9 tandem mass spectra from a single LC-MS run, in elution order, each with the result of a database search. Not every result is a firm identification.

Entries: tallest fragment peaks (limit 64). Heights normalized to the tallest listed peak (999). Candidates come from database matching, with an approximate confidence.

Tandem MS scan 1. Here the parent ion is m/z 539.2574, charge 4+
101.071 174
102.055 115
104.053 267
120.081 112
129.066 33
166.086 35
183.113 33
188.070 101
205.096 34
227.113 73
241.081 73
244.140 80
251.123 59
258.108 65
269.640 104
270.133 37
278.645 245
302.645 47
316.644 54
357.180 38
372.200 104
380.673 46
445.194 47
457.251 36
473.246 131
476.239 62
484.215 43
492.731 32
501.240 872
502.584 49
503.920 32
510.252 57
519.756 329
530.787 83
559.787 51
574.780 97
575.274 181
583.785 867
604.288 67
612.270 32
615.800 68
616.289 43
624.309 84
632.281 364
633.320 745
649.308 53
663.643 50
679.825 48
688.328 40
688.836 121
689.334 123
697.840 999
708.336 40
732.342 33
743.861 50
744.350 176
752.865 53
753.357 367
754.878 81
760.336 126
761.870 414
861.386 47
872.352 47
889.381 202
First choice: SRQEMQEVQSSRSGR(+14.02)GGNF, 0.70 or SRQEMQEVQSSR(+14.02)SGRGGNF, 0.10 or none of these, 0.20
Precursor neutral mass: 2153.000 Da
Peak labels for the leading candidate:
101.071 174 immonium Q
102.055 115 immonium E
104.053 267 immonium M
120.081 112 immonium F
129.066 33 none
166.086 35 y1+
183.113 33 none
188.070 101 none
205.096 34 none
227.113 73 b2-NH3+
241.081 73 none
244.140 80 b2+
251.123 59 b4++
258.108 65 int(QE)
269.640 104 none
270.133 37 none
278.645 245 none
302.645 47 y6-NH3++
316.644 54 b5++
357.180 38 none
372.200 104 b3+
380.673 46 b6++
445.194 47 b7++
457.251 36 none
473.246 131 a4+
476.239 62 y9++
484.215 43 b4-NH3+
492.731 32 none
501.240 872 b4+
502.584 49 none
503.920 32 none
510.252 57 none
519.756 329 y10++
530.787 83 none
559.787 51 none
574.780 97 y11-H2O++
575.274 181 y11-NH3++
583.785 867 y11++
604.288 67 y6-NH3+
612.270 32 none
615.800 68 none
616.289 43 none
624.309 84 y12-H2O++
632.281 364 b5+
633.320 745 y12++
649.308 53 none
663.643 50 b18+++
679.825 48 none
688.328 40 none
688.836 121 y13-H2O++
689.334 123 y13-NH3++
697.840 999 y13++
708.336 40 y7+
732.342 33 a6+
743.861 50 none
744.350 176 none
752.865 53 y14-H2O++
753.357 367 y14-NH3++
754.878 81 none
760.336 126 b6+
761.870 414 y14++
861.386 47 a7+
872.352 47 b7-NH3+
889.381 202 b7+

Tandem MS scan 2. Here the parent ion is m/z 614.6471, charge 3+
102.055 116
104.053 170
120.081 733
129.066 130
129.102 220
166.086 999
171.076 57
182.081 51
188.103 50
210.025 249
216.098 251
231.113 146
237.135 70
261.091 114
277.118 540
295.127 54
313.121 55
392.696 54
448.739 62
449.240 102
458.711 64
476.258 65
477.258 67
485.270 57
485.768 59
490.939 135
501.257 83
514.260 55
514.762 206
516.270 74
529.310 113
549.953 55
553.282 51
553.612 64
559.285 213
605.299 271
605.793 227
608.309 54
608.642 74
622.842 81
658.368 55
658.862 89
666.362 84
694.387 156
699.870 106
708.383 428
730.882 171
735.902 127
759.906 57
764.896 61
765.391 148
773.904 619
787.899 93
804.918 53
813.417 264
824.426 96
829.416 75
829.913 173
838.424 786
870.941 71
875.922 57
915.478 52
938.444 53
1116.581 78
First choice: TNSEKSKKAREGVMEF isolated at M+1, 0.90
Protein match: NADH-ubiquinone oxidoreductase 75 kDa subunit, mitochondrial (NDUFS1, P28331)
Species: Homo sapiens
Precursor neutral mass: 1840.919 Da (M+1 peak)
Peak labels:
102.055 116 immonium E
104.053 170 immonium M
120.081 733 immonium F
129.066 130 none
129.102 220 none
166.086 999 y1+
171.076 57 none
182.081 51 none
188.103 50 a2+
210.025 249 none
216.098 251 b2+
231.113 146 none
237.135 70 none
261.091 114 int(ME)
277.118 540 y2-H2O+
295.127 54 y2+
313.121 55 none
392.696 54 none
448.739 62 none
449.240 102 none
458.711 64 none
476.258 65 none
477.258 67 none
485.270 57 none
485.768 59 none
490.939 135 none
501.257 83 none
514.260 55 none
514.762 206 none
516.270 74 none
529.310 113 none
549.953 55 none
553.282 51 none
553.612 64 none
559.285 213 none
605.299 271 none
605.793 227 none
608.309 54 parent-H2O+++
608.642 74 parent-NH3+++
622.842 81 none
658.368 55 none
658.862 89 none
666.362 84 none
694.387 156 none
699.870 106 b13-NH3++
708.383 428 b13++
730.882 171 none
735.902 127 none
759.906 57 none
764.896 61 b14-H2O++
765.391 148 b14-NH3++
773.904 619 b14++
787.899 93 none
804.918 53 none
813.417 264 y14++
824.426 96 none
829.416 75 b15-H2O++
829.913 173 b15-NH3++
838.424 786 b15++
870.941 71 none
875.922 57 none
915.478 52 none
938.444 53 y8+
1116.581 78 none

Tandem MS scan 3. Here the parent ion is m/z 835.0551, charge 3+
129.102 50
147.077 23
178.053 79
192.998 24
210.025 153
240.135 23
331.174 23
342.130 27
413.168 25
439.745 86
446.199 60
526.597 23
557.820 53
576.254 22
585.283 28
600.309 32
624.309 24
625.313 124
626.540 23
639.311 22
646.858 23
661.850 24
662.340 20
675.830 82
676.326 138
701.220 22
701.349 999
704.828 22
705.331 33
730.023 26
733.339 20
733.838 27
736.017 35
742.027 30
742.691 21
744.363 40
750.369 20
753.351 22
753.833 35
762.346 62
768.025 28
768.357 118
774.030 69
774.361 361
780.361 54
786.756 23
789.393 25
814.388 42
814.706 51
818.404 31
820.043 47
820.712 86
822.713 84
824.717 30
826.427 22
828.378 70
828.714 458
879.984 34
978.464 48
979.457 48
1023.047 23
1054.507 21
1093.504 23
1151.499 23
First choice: SSRDYPSSRDTRDYAPPPRDY isolated at M+2, 0.90
Precursor neutral mass: 2502.143 Da (M+2 peak)
Peak labels:
129.102 50 none
147.077 23 a2+
178.053 79 none
192.998 24 none
210.025 153 none
240.135 23 none
331.174 23 b3+
342.130 27 none
413.168 25 none
439.745 86 none
446.199 60 b4+
526.597 23 none
557.820 53 none
576.254 22 b10++
585.283 28 none
600.309 32 none
624.309 24 none
625.313 124 y10++
626.540 23 none
639.311 22 none
646.858 23 none
661.850 24 none
662.340 20 none
675.830 82 y11++
676.326 138 y11++ 13C
701.220 22 none
701.349 999 none
704.828 22 b12++
705.331 33 b12++ 13C
730.023 26 none
733.339 20 y12++
733.838 27 y12++ 13C
736.017 35 none
742.027 30 none
742.691 21 none
744.363 40 y6+
750.369 20 none
753.351 22 b13-H2O++
753.833 35 b13-NH3++
762.346 62 b13++
768.025 28 none
768.357 118 none
774.030 69 none
774.361 361 none
780.361 54 none
786.756 23 none
789.393 25 none
814.388 42 none
814.706 51 none
818.404 31 none
820.043 47 none
820.712 86 none
822.713 84 none
824.717 30 none
826.427 22 none
828.378 70 parent-H2O+++
828.714 458 parent-NH3+++
879.984 34 none
978.464 48 y8+
979.457 48 none
1023.047 23 none
1054.507 21 none
1093.504 23 y9+
1151.499 23 b10+

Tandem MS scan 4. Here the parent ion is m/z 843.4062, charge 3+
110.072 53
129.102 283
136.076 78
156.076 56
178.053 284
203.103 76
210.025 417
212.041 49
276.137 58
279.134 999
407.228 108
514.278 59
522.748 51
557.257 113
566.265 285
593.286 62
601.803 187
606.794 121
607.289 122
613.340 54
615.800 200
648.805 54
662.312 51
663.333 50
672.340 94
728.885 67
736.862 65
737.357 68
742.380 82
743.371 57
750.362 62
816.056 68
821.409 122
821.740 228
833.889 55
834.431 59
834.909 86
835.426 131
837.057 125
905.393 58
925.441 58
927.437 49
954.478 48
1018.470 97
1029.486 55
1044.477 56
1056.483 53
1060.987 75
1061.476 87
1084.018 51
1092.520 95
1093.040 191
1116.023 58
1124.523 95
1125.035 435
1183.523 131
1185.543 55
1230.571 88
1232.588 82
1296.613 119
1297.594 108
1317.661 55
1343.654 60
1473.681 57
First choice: KNRDVEMGNSVIEENEM(+15.99)KKPY isolated at M+2, 0.99
Protein match: Excitatory amino acid transporter 1 (SLC1A3, P43003)
Species: Homo sapiens
Precursor neutral mass: 2527.197 Da (M+2 peak)
Peak labels:
110.072 53 none
129.102 283 none
136.076 78 immonium Y
156.076 56 none
178.053 284 none
203.103 76 none
210.025 417 none
212.041 49 none
276.137 58 int(M(+15.99)K)
279.134 999 y2+
407.228 108 y3+
514.278 59 b4+
522.748 51 b9++
557.257 113 b10-H2O++
566.265 285 b10++
593.286 62 none
601.803 187 none
606.794 121 b11-H2O++
607.289 122 b11-NH3++
613.340 54 b5+
615.800 200 b11++
648.805 54 y10++
662.312 51 none
663.333 50 b12-H2O++
672.340 94 b12++
728.885 67 none
736.862 65 b13++
737.357 68 b13++ 13C
742.380 82 b6+
743.371 57 none
750.362 62 none
816.056 68 none
821.409 122 none
821.740 228 none
833.889 55 none
834.431 59 none
834.909 86 none
835.426 131 none
837.057 125 parent-NH3+++
905.393 58 none
925.441 58 y7+
927.437 49 none
954.478 48 none
1018.470 97 none
1029.486 55 none
1044.477 56 b9+
1056.483 53 none
1060.987 75 none
1061.476 87 none
1084.018 51 none
1092.520 95 none
1093.040 191 none
1116.023 58 b19-NH3++
1124.523 95 b19++
1125.035 435 none
1183.523 131 y9+
1185.543 55 none
1230.571 88 b11+
1232.588 82 none
1296.613 119 y10+
1297.594 108 none
1317.661 55 none
1343.654 60 b12+
1473.681 57 none

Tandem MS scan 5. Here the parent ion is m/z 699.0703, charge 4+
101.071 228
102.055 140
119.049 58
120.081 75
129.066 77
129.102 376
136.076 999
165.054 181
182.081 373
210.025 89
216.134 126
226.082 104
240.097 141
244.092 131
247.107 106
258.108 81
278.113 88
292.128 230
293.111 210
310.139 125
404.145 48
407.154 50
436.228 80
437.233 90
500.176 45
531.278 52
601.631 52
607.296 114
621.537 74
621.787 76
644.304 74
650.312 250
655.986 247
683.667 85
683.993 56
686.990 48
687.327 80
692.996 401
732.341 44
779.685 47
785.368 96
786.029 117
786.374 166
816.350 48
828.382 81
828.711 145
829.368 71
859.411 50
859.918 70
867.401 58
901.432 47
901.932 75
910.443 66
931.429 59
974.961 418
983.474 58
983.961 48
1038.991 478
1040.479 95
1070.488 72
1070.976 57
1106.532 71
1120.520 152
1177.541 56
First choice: SKEC(+57.02)PVDRTGRVADFTEQYNEQY isolated at M+1, 0.98
Protein match: RNA-binding protein 4B (RBM4B, Q9BQ04)
Species: Homo sapiens
Precursor neutral mass: 2792.252 Da (M+1 peak)
Peak labels:
101.071 228 immonium Q
102.055 140 immonium E
119.049 58 none
120.081 75 immonium F
129.066 77 none
129.102 376 none
136.076 999 immonium Y
165.054 181 none
182.081 373 y1+
210.025 89 none
216.134 126 b2+
226.082 104 int(NE-H2O)
240.097 141 int(EQ-H2O)
244.092 131 int(NE)
247.107 106 none
258.108 81 int(EQ)
278.113 88 int(YN)
292.128 230 y2-H2O+
293.111 210 y2-NH3+
310.139 125 y2+
404.145 48 none
407.154 50 int(YNE)
436.228 80 none
437.233 90 none
500.176 45 none
531.278 52 none
601.631 52 none
607.296 114 b16+++
621.537 74 none
621.787 76 none
644.304 74 none
650.312 250 b17+++
655.986 247 none
683.667 85 none
683.993 56 none
686.990 48 none
687.327 80 none
692.996 401 b18+++
732.341 44 none
779.685 47 none
785.368 96 b20+++
786.029 117 none
786.374 166 b14++
816.350 48 b7+
828.382 81 b21+++
828.711 145 b21+++ 13C
829.368 71 none
859.411 50 none
859.918 70 b15++
867.401 58 none
901.432 47 b16-H2O++
901.932 75 b16-NH3++
910.443 66 b16++
931.429 59 parent+++
974.961 418 b17++
983.474 58 none
983.961 48 none
1038.991 478 b18++
1040.479 95 none
1070.488 72 none
1070.976 57 none
1106.532 71 none
1120.520 152 b19++
1177.541 56 b20++

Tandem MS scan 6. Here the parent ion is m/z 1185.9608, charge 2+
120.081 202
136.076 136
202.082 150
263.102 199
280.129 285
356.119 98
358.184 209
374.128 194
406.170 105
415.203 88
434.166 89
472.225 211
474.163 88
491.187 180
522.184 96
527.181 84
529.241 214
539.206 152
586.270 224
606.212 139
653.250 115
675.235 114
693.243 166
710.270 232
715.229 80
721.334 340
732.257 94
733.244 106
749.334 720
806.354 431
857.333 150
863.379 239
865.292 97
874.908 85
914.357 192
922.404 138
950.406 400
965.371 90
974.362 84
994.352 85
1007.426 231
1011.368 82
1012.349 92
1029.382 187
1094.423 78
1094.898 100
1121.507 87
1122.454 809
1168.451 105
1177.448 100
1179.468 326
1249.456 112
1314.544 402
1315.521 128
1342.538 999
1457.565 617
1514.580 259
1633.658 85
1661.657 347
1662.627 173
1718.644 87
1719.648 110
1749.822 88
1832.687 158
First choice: GGSRGGGGYGGSGDGYN(+0.98)GFGNDGSNF, 0.99
Protein match: Heterogeneous nuclear ribonucleoprotein A1-like 3 (HNRNPA1L3, A0A2R8Y4L2)
Species: Homo sapiens
Precursor neutral mass: 2369.907 Da
Peak labels:
120.081 202 immonium F
136.076 136 immonium Y
202.082 150 b3+
263.102 199 y2-NH3+
280.129 285 y2+
356.119 98 none
358.184 209 b4+
374.128 194 int(NDGS)
406.170 105 y4-H2O+
415.203 88 b5+
434.166 89 int(FGND)
472.225 211 b6+
474.163 88 none
491.187 180 none
522.184 96 y5-NH3+
527.181 84 none
529.241 214 b7+
539.206 152 y5+
586.270 224 b8+
606.212 139 none
653.250 115 y6+
675.235 114 none
693.243 166 y7-NH3+
710.270 232 y7+
715.229 80 none
721.334 340 a9+
732.257 94 none
733.244 106 none
749.334 720 b9+
806.354 431 b10+
857.333 150 y8+
863.379 239 b11+
865.292 97 none
874.908 85 none
914.357 192 y9+
922.404 138 a12+
950.406 400 b12+
965.371 90 b22-H2O++
974.362 84 b22++
994.352 85 none
1007.426 231 b13+
1011.368 82 y10-H2O+
1012.349 92 y10-NH3+
1029.382 187 y10+
1094.423 78 b25-H2O++
1094.898 100 b25-NH3++
1121.507 87 none
1122.454 809 b14+
1168.451 105 none
1177.448 100 parent-NH3++
1179.468 326 b15+
1249.456 112 y12+
1314.544 402 a16+
1315.521 128 none
1342.538 999 b16+
1457.565 617 b17+
1514.580 259 b18+
1633.658 85 a19+
1661.657 347 b19+
1662.627 173 none
1718.644 87 none
1719.648 110 none
1749.822 88 none
1832.687 158 b21+

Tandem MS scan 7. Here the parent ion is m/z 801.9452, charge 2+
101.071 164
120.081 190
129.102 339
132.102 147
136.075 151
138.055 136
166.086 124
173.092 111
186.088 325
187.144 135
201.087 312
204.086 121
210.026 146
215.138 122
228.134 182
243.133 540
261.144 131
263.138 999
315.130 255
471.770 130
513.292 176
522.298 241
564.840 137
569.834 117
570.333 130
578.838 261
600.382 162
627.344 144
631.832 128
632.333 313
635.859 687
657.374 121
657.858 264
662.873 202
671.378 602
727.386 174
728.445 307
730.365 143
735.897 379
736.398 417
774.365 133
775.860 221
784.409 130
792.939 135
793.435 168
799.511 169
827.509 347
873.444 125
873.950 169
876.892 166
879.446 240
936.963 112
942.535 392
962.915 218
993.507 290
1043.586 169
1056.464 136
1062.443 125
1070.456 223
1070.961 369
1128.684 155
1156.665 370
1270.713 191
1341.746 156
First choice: RKTTLQVDTLNAEL isolated at M+1, 0.99
Protein match: Myosin-10 (MYH10, P35580)
Species: Homo sapiens
Precursor neutral mass: 1601.876 Da (M+1 peak)
Peak labels:
101.071 164 immonium Q
120.081 190 none
129.102 339 none
132.102 147 y1+
136.075 151 none
138.055 136 none
166.086 124 none
173.092 111 int(AE-CO)
186.088 325 int(NA)
187.144 135 int(TL-CO)
201.087 312 int(AE)
204.086 121 none
210.026 146 none
215.138 122 int(TL)
228.134 182 int(QV)
243.133 540 y2-H2O+
261.144 131 y2+
263.138 999 none
315.130 255 int(NAE)
471.770 130 b8++
513.292 176 b9-H2O++
522.298 241 b9++
564.840 137 none
569.834 117 b10-H2O++
570.333 130 b10-H2O++ 13C
578.838 261 b10++
600.382 162 b5+
627.344 144 b11-NH3++
631.832 128 none
632.333 313 none
635.859 687 b11++
657.374 121 none
657.858 264 none
662.873 202 none
671.378 602 b12++
727.386 174 b13-NH3++
728.445 307 b6+
730.365 143 none
735.897 379 b13++
736.398 417 b13++ 13C
774.365 133 none
775.860 221 none
784.409 130 none
792.939 135 parent-NH3++
793.435 168 parent-NH3++ 13C
799.511 169 a7+
827.509 347 b7+
873.444 125 none
873.950 169 none
876.892 166 none
879.446 240 none
936.963 112 none
942.535 392 b8+
962.915 218 none
993.507 290 none
1043.586 169 b9+
1056.464 136 none
1062.443 125 none
1070.456 223 none
1070.961 369 none
1128.684 155 none
1156.665 370 b10+
1270.713 191 b11+
1341.746 156 b12+

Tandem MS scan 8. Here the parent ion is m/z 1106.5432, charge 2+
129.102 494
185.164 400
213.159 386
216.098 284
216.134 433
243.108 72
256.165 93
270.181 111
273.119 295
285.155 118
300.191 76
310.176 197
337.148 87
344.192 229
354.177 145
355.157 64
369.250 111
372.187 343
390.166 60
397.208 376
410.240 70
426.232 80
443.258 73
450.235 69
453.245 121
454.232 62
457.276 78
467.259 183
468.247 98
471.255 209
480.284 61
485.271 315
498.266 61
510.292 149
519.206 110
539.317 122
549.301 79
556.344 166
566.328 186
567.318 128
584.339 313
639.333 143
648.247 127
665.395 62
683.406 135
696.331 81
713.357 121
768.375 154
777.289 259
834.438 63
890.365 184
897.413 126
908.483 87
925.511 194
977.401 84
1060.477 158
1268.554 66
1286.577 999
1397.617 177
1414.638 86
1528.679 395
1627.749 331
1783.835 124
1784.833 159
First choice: LVSQGVVNQPEYEEEISKY isolated at M+1, 0.99
Protein match: 2-oxoglutarate dehydrogenase complex component E1 (OGDH, Q02218)
Species: Homo sapiens
Precursor neutral mass: 2211.072 Da (M+1 peak)
Peak labels:
129.102 494 none
185.164 400 a2+
213.159 386 b2+
216.098 284 int(SQ)
216.134 433 int(SK)
243.108 72 int(NQ)
256.165 93 int(GVV)
270.181 111 none
273.119 295 int(SQG)
285.155 118 int(QGV)
300.191 76 b3+
310.176 197 y2+
337.148 87 none
344.192 229 none
354.177 145 none
355.157 64 none
369.250 111 none
372.187 343 int(VSQG)
390.166 60 int(PEY)
397.208 376 y3+
410.240 70 b4-H2O+
426.232 80 none
443.258 73 none
450.235 69 none
453.245 121 none
454.232 62 none
457.276 78 a5+
467.259 183 b5-H2O+
468.247 98 b5-NH3+
471.255 209 none
480.284 61 none
485.271 315 b5+
498.266 61 none
510.292 149 y4+
519.206 110 int(PEYE)
539.317 122 none
549.301 79 none
556.344 166 a6+
566.328 186 b6-H2O+
567.318 128 b6-NH3+
584.339 313 b6+
639.333 143 y5+
648.247 127 int(PEYEE)
665.395 62 b7-H2O+
683.406 135 b7+
696.331 81 none
713.357 121 none
768.375 154 y6+
777.289 259 int(PEYEEE)
834.438 63 none
890.365 184 none
897.413 126 y7+
908.483 87 b9-NH3+
925.511 194 b9+
977.401 84 none
1060.477 158 y8+
1268.554 66 none
1286.577 999 y10+
1397.617 177 y11-NH3+
1414.638 86 y11+
1528.679 395 y12+
1627.749 331 y13+
1783.835 124 y15+
1784.833 159 y15+ 13C

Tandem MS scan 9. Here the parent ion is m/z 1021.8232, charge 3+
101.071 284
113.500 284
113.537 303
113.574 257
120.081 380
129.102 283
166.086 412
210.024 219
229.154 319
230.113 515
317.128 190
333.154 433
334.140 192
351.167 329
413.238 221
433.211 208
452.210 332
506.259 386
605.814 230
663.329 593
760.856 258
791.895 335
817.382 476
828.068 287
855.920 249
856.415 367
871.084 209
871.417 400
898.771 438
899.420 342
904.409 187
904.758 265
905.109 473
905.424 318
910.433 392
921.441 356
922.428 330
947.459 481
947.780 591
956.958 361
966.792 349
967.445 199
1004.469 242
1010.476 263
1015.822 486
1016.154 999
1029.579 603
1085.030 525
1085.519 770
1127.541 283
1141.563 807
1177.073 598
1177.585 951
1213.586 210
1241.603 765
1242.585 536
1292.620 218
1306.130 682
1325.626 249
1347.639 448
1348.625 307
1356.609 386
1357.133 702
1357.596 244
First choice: AQEQARRLQEDKEQMAQQLAEETQGF isolated at M+1, 0.99
Protein match: Plectin (PLEC, Q15149)
Species: Homo sapiens
Precursor neutral mass: 3062.448 Da (M+1 peak)
Peak labels:
101.071 284 immonium Q
113.500 284 none
113.537 303 none
113.574 257 none
120.081 380 immonium F
129.102 283 none
166.086 412 y1+
210.024 219 none
229.154 319 none
230.113 515 none
317.128 190 none
333.154 433 y3-H2O+
334.140 192 y3-NH3+
351.167 329 y3+
413.238 221 none
433.211 208 none
452.210 332 y4+
506.259 386 none
605.814 230 b10++
663.329 593 b11++
760.856 258 none
791.895 335 b13++
817.382 476 none
828.068 287 none
855.920 249 b14++
856.415 367 b14++ 13C
871.084 209 none
871.417 400 none
898.771 438 none
899.420 342 none
904.409 187 none
904.758 265 none
905.109 473 none
905.424 318 none
910.433 392 none
921.441 356 b15++
922.428 330 none
947.459 481 none
947.780 591 none
956.958 361 b16++
966.792 349 none
967.445 199 none
1004.469 242 y9-H2O+
1010.476 263 none
1015.822 486 parent-NH3+++
1016.154 999 parent-NH3+++ 13C
1029.579 603 none
1085.030 525 b18++
1085.519 770 none
1127.541 283 none
1141.563 807 b19++
1177.073 598 b20++
1177.585 951 b20++ 13C
1213.586 210 none
1241.603 765 b21++
1242.585 536 none
1292.620 218 none
1306.130 682 b22++
1325.626 249 b11+
1347.639 448 b23-H2O++
1348.625 307 none
1356.609 386 none
1357.133 702 none
1357.596 244 none

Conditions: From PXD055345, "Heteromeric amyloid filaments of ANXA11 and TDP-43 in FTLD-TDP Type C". In terms of species, the sample is from Homo sapiens. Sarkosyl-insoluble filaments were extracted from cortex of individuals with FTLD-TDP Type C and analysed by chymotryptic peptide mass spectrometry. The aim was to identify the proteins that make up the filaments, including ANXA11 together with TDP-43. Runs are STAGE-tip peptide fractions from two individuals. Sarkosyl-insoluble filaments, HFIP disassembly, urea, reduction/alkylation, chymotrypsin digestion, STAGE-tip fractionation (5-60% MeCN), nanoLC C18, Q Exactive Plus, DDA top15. Recorded for this sample: material: prefrontal cortex, sarkosyl-insoluble filament extract; clinical group: FTLD-TDP type C; extract: sarkosyl-insoluble, chymotrypsin digest; fraction: 2. Digestion of the proteins employed chymotrypsin. MS instrument: Q Exactive Plus | fragmentation: HCD.